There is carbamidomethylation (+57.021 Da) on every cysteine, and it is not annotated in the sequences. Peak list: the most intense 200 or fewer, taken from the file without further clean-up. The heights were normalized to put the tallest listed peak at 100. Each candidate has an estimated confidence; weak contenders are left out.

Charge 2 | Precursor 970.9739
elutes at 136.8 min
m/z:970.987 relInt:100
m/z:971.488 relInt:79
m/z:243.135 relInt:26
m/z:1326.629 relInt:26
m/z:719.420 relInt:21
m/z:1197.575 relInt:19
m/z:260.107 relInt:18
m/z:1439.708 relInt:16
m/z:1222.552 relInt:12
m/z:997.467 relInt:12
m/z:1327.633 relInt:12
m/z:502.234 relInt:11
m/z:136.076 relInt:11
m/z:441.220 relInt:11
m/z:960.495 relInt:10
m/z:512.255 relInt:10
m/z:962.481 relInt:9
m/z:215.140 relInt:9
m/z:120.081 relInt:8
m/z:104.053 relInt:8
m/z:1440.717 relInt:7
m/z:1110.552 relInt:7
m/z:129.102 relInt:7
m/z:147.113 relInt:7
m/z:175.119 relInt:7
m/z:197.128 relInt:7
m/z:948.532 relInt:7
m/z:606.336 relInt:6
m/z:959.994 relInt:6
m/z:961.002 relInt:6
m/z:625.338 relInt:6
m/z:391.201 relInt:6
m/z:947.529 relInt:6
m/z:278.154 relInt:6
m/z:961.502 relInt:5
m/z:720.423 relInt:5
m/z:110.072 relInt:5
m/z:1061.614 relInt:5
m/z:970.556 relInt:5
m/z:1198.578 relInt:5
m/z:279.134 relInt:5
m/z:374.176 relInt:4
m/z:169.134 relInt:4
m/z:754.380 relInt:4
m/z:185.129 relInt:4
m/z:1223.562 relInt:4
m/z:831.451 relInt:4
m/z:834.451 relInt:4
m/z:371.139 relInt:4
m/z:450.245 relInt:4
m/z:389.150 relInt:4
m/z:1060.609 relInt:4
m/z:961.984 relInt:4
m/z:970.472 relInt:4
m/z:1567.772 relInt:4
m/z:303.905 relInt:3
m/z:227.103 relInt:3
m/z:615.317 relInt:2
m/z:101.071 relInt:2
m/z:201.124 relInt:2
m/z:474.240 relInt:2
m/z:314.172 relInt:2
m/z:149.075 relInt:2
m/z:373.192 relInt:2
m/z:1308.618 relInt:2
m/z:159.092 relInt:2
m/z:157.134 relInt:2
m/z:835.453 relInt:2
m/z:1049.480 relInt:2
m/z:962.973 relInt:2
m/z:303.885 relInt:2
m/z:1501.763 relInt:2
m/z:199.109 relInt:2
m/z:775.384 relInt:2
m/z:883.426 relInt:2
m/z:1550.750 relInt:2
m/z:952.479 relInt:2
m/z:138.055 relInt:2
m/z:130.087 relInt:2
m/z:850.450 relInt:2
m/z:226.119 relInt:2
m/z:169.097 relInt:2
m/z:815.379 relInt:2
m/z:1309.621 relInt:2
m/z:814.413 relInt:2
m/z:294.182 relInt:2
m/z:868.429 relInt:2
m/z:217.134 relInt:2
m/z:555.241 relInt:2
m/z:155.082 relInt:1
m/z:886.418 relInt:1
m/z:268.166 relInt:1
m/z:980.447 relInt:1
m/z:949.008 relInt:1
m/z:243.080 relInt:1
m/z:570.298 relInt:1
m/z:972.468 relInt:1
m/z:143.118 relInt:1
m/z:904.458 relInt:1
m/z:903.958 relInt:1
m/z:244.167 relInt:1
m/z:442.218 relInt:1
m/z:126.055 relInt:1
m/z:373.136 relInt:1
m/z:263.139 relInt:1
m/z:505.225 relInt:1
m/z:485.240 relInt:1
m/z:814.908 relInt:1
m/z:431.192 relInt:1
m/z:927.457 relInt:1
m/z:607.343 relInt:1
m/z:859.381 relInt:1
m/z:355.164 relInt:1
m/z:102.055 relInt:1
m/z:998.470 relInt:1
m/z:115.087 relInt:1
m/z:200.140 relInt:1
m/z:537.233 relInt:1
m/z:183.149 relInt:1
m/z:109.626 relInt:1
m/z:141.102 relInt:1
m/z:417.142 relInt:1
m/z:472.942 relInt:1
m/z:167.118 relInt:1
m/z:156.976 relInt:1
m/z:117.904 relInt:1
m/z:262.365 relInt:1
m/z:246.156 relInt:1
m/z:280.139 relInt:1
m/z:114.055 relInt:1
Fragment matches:
147.11 → y1
278.15 → y2
441.22 → y3
512.26 → y4
625.34 → y5
754.38 → y6
883.43 → y7
997.47 → y8
1110.55 → y9
1197.58 → y10
1326.63 → y11
1439.71 → y12
1567.77 → y13
243.14 → b2
374.18 → b3
502.23 → b4
615.32 → b5
129.10 → y1-H2O
130.09 → y1-NH3
980.45 → y8-NH3
1308.62 → y11-H2O
1550.75 → y13-NH3
775.38 → y13-H2O²⁺
927.46 → b8-NH3
215.14 → a2
474.24 → a4
157.13 → internal LA-CO
185.13 → internal LA
201.12 → internal SL
260.11 → internal MQ
314.17 → internal ELA
371.14 → internal EMQ-H2O
373.14 → internal NEE
373.19 → internal MQI
389.15 → internal EMQ
101.07 → imm(Q)
102.06 → imm(E)
104.05 → imm(M)
136.08 → imm(Y)
998.47 → y8 13C
1198.58 → y10 13C
1309.62 → y11-H2O 13C
1327.63 → y11 13C
1440.72 → y12 13C
First choice: LEMQIESLNEELAYMK - 0.99
Modified residues: none | Chemical formula: C84H137N19O29S2 | Calculated mass: 1939.9271 Da | Precursor mass error: +3.2 ppm | Intensity explained: 40% | Backbone bonds with an ion: 14 of 15 | Precursor neutral mass: 1939.933 Da

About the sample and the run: The origin of the sample is Homo sapiens. Sample details: material: stimulated saliva; extract: LysC and trypsin digest; method: nano-LC C18 reversed phase, Q Exactive HF, top12 DDA HCD. Ion dissociation was performed by HCD.